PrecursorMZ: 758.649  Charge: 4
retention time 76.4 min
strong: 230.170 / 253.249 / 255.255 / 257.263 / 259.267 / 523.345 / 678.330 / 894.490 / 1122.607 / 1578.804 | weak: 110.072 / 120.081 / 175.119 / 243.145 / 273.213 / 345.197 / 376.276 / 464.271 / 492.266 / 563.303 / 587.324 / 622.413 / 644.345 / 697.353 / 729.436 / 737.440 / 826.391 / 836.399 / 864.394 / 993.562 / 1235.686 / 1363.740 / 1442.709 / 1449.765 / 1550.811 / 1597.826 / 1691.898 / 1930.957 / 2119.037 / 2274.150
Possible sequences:
1. [+229.1629]-ELDGIHVELQATDPTEM[+15.9949]GLDVFK[+229.1629], 99%
PTMs: a TMT 6/10/11-plex tag on the N-terminus, oxidation on M17 and a TMT 6/10/11-plex tag on K23
Calculated mass: 3030.5625 Da
Explained intensity: 34%
Source protein: Actin-depolymerizing factor 2 (KIW84_014675, A0A9D5BNR1)
Position in protein: 120-142
Measured neutral mass: 3030.567 Da
Stretches of unproven order: E1-D3, I5-H6, A11-L19
Ions assigned:
110.072 H immonium
120.081 F immonium
230.170 whole tag
376.276 y1
523.345 y2
587.324 b3
622.413 y3
644.345 b4
737.440 y4
894.490 b6
993.562 b7
1122.607 b8
1235.686 b9
1363.740 b10

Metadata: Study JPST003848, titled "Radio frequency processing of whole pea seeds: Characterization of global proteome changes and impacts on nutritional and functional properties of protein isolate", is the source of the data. The sample was sourced from Lathyrus oleraceus subsp. oleraceus. Sample conditions: material: seed protein isolate. The protease here was trypsin. The mass spectrometer was Q Exactive.